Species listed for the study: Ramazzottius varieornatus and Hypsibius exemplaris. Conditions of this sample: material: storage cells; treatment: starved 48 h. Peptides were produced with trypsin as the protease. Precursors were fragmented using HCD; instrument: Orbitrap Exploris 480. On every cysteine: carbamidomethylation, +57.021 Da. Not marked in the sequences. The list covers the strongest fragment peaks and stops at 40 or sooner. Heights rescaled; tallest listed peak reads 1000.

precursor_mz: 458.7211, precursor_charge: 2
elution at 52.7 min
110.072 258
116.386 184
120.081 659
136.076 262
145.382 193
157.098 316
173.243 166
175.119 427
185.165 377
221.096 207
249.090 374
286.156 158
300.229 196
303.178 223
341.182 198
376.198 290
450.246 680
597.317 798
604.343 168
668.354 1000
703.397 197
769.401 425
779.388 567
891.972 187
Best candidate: M[Oxidation]TAFFQR (confidence 99%)
Precursor mass error: +0.4 ppm | Protein's organism: Hypsibius exemplaris | Residues whose order the peaks leave open: none
Matched peaks: 120.081 F immonium | 175.119 y(1) | 221.096 a(2) | 249.090 b(2) | 303.178 y(2) | 376.198 y(6)-H2O^2 | 450.246 y(3) | 597.317 y(4) | 668.354 y(5) | 769.401 y(6)